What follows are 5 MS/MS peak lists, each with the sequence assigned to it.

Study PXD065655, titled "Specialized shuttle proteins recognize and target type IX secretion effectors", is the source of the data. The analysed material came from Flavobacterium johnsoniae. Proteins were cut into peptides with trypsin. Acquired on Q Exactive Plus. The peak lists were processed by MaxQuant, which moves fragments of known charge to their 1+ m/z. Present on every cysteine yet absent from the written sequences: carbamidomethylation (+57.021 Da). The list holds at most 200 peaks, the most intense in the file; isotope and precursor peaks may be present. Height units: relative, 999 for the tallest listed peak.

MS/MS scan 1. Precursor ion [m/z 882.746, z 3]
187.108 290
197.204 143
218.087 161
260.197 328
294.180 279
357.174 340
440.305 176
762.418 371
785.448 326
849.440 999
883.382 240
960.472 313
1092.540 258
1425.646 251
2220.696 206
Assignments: 260.20 -> y2, 762.42 -> y6, 849.44 -> y7, 1092.54 -> y9, 187.11 -> b2, 1425.65 -> b14, 785.45 -> y7-CH4SO, 960.47 -> y8-NH3, 357.17 -> b4-H2O
Candidate: VSSTPLTASDFDFGEDQSNM[Oxidation]QIIK, highly likely, 90%
Chemical formula: C113H176N28O43S
Monoisotopic mass: 2645.2167 Da

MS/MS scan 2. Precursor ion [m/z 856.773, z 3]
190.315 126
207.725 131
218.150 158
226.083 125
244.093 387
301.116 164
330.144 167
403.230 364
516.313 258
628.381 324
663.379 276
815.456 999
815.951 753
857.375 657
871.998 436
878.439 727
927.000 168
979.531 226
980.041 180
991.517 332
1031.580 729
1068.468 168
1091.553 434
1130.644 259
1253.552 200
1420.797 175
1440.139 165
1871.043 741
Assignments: 628.38 -> y6, 1031.58 -> y10, 1130.64 -> y11, 815.46 -> y17(2+), 872.00 -> y18(2+), 1871.04 -> y20, 979.53 -> y21(2+), 244.09 -> b3, 927.00 -> y20-H2O(2+), 226.08 -> b3-H2O, 815.95 -> y17(2+) 13C, 980.04 -> y21(2+) 13C
Candidate: GDAYGFSGAIGTANGVVSSTKPSAVVR, highly likely, 90%
Chemical formula: C111H178N32O38
Monoisotopic mass: 2567.2980 Da

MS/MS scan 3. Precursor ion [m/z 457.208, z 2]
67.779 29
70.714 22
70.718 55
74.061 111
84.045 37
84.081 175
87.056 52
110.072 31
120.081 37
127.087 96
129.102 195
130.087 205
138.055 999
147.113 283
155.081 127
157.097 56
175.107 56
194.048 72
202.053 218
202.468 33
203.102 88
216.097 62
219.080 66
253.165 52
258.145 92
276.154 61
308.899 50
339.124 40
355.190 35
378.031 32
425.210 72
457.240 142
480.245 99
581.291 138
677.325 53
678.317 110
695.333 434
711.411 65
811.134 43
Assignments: 147.11 -> y1, 276.15 -> y2, 480.25 -> y4, 581.29 -> y5, 695.33 -> y6, 219.08 -> b2, 129.10 -> y1-H2O, 130.09 -> y1-NH3, 258.15 -> y2-H2O, 677.33 -> y6-H2O, 678.32 -> y6-NH3, 155.08 -> b2-CH4SO, 425.21 -> precursor-CH4SO(2+), 74.06 -> Imm-T, 84.05 -> Imm-E-H2O, 84.08 -> Imm-K-NH3, 87.06 -> Imm-N, 120.08 -> Imm-F
Candidate: AM[Oxidation]NTGFEK, almost certain, 99%
Chemical formula: C38H60N10O14S
Monoisotopic mass: 912.4011 Da

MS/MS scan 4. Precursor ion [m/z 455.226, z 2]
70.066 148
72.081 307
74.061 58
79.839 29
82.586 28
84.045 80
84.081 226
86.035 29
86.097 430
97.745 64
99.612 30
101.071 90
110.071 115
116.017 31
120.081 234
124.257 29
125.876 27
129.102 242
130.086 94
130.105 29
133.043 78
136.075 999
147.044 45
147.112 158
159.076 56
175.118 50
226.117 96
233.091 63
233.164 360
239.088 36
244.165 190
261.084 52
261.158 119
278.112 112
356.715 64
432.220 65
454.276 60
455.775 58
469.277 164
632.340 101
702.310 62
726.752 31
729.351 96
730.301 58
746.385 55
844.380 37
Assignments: 147.11 -> y1, 244.17 -> y2, 469.28 -> y4, 632.34 -> y5, 746.39 -> y6, 278.11 -> b2, 129.10 -> y1-H2O, 130.09 -> y1-NH3, 729.35 -> y6-NH3, 261.08 -> b2-NH3, 70.07 -> Imm-P, 84.05 -> Imm-Q-NH3, 84.08 -> Imm-K-NH3, 101.07 -> Imm-Q, 136.08 -> Imm-Y, 130.11 -> y1-H2O 13C
Candidate: YNYPQPK, almost certain, 99%
Chemical formula: C43H60N10O12
Monoisotopic mass: 908.4392 Da

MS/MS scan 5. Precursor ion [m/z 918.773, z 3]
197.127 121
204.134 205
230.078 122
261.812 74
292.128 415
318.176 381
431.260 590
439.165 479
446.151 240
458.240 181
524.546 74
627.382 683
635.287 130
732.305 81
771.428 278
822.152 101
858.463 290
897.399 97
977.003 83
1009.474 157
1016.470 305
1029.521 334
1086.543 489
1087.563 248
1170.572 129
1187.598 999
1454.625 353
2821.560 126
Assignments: 204.13 -> y2, 318.18 -> y3, 431.26 -> y4, 627.38 -> y6, 771.43 -> y8, 858.46 -> y9, 1029.52 -> y11, 1086.54 -> y12, 1187.60 -> y13, 292.13 -> b3, 439.17 -> b4, 635.29 -> b6, 1009.47 -> b9, 1454.63 -> b13, 1170.57 -> y13-NH3, 732.31 -> b7-NH3, 197.13 -> internal-PV, 230.08 -> internal-DN, 446.15 -> internal-TDND, 458.24 -> internal-PVNF
Candidate: AGYM[Oxidation]PVNFLTDNDITGGNSGSPVLNGK, almost certain, 99%
Chemical formula: C118H184N32O42S
Monoisotopic mass: 2753.2967 Da